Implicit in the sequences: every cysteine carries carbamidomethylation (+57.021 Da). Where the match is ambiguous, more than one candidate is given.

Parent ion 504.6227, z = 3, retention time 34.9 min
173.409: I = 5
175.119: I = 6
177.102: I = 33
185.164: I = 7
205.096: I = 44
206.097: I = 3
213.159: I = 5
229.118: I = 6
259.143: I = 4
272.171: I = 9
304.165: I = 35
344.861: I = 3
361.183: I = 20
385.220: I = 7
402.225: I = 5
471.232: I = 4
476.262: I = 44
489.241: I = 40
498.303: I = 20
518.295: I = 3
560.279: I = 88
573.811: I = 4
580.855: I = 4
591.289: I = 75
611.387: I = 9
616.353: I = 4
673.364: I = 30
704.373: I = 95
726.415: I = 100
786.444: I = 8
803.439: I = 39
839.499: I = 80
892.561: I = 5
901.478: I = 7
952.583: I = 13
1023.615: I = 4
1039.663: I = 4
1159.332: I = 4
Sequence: RVEIIDLLAQGER [secure]
Modifications: none | Molecular formula: C65H114N20O21 | Mass error: -0.3 ppm | Matched intensity: 55% | Bond coverage: 10 of 12 | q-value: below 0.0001 | From protein: HTH-type transcriptional repressor CzrA (czrA2, A0A0D8FSF3) | Position in protein: 22-34 | Taxon: Ferrimicrobium acidiphilum | Measured neutral mass: 1510.846 Da | Residues the ladder does not order: R1-E3
Peaks accounted for:
173.409: I = 5 (n/a)
175.119: I = 6 (y1)
177.102: I = 33 (n/a)
185.164: I = 7 (n/a)
205.096: I = 44 (n/a)
206.097: I = 3 (n/a)
213.159: I = 5 (n/a)
229.118: I = 6 (internal VE)
259.143: I = 4 (n/a)
272.171: I = 9 (n/a)
304.165: I = 35 (y2)
344.861: I = 3 (n/a)
361.183: I = 20 (y3)
385.220: I = 7 (b3)
402.225: I = 5 (n/a)
471.232: I = 4 (y4-H2O)
476.262: I = 44 (n/a)
489.241: I = 40 (y4)
498.303: I = 20 (b4)
518.295: I = 3 (n/a)
560.279: I = 88 (y5)
573.811: I = 4 (n/a)
580.855: I = 4 (n/a)
591.289: I = 75 (n/a)
611.387: I = 9 (b5)
616.353: I = 4 (n/a)
673.364: I = 30 (y6)
704.373: I = 95 (n/a)
726.415: I = 100 (b6)
786.444: I = 8 (y7)
803.439: I = 39 (n/a)
839.499: I = 80 (b7)
892.561: I = 5 (n/a)
901.478: I = 7 (y8)
952.583: I = 13 (b8)
1023.615: I = 4 (b9)
1039.663: I = 4 (n/a)
1159.332: I = 4 (n/a)

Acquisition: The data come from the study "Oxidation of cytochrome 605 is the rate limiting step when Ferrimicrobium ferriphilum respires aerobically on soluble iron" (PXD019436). Taxon: Ferrimicrobium acidiphilum DSM 19497. Conditions of this sample: strain: DSM 19497; material: cells. The enzyme used for digestion was trypsin. Tandem mass spectra were obtained on Orbitrap Fusion by means of HCD fragmentation.